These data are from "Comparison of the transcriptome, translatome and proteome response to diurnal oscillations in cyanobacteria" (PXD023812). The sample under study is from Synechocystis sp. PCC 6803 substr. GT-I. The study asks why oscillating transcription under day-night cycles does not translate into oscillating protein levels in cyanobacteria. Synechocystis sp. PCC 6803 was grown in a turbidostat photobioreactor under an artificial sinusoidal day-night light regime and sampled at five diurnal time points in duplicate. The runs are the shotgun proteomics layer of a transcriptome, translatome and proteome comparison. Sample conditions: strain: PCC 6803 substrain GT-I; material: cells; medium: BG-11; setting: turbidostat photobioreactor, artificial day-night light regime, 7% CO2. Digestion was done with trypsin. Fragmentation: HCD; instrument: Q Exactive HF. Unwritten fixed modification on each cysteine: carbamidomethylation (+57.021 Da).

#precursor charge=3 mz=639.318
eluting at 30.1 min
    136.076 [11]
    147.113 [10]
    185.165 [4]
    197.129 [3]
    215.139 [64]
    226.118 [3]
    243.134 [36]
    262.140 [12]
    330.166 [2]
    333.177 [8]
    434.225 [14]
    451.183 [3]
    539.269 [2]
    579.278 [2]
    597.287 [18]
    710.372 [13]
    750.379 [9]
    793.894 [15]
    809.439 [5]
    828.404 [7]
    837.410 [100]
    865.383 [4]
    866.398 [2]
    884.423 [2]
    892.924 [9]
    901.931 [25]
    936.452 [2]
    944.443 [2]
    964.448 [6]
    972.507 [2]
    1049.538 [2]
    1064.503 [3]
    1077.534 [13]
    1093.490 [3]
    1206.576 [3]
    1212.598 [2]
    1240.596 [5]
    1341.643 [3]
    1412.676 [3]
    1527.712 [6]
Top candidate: LESSGGREQYVIYTADK
How sure: 99%
Modifications: none; Elemental formula: C83H130N22O30; Monoisotopic mass: 1914.9323 Da; Intensity explained: 84%; Bond coverage: 12 of 16; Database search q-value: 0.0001; Protein match: DNA-directed RNA polymerase subunit beta' (rpoC2, P73334); Protein positions: 540-556; Order not shown by the fragments: G5-Q9
Identified fragments:
m/z 837.410: y15(2+)
m/z 215.139: a2
m/z 243.134: b2
m/z 901.931: y16(2+)
m/z 597.287: y5
m/z 793.894: y14(2+)
m/z 434.225: y4
m/z 710.372: y6
m/z 262.140: y2
m/z 136.076: immonium Y
m/z 147.113: y1
m/z 750.379: y13(2+)
m/z 892.924: y16-H2O(2+)
m/z 333.177: y3
m/z 828.404: y15-H2O(2+)
m/z 809.439: y7
m/z 1206.576: b11
m/z 451.183: internal YTAD
m/z 972.507: y8
m/z 330.166: b3
m/z 944.443: b9
m/z 579.278: y5-H2O